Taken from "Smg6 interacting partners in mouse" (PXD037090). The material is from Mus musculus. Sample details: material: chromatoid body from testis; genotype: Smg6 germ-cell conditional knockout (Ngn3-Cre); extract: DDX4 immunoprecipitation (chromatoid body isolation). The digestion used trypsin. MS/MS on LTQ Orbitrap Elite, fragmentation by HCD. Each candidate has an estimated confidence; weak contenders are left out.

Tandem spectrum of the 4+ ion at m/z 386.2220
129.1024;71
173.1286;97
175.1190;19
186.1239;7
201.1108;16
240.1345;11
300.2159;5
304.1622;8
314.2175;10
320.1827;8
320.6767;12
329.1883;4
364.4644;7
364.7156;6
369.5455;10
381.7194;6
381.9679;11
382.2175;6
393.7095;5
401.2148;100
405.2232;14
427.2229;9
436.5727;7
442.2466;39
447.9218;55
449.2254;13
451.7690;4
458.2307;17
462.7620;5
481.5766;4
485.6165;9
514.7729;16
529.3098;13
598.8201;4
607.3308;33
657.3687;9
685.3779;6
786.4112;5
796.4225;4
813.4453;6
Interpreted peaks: y1 +R = 175.1190, y2 +E = 304.1622, y3 +P = 401.2148, y3(2+) = 201.1108, y4 +K = 529.3098, y5 +Q = 657.3687, y5(2+) = 329.1883, y6 +E = 786.4112, y6(2+) = 393.7095, y7(2+) +E = 458.2307, y8(2+) +L = 514.7729, y10(2+) +GK = 607.3308, y10(3+) = 405.2232, y11(3+) +K = 447.9218, y12(3+) +L = 485.6165, y12(4+) = 364.4644, y5-H2O(2+) = 320.1827, y5-NH3(2+) = 320.6767, y7-H2O(2+) = 449.2254, y10-NH3(2+) = 598.8201, a2 = 173.1286, prec-H2O(4+) = 381.7194, prec-NH3(4+) = 381.9679, KG internal = 186.1239, KGK internal = 314.2175, y12(4+) isotope = 364.7156, prec-NH3(4+) isotope = 382.2175
Top candidate: SLKGKLEEQKPER, probability 99%
Theoretical neutral mass: 1540.8573 Da | Error: +1.0 ppm | Protein: Translationally-controlled tumor protein (Tpt1, P63028) | Location: 98-110 | Precursor neutral mass: 1540.859 Da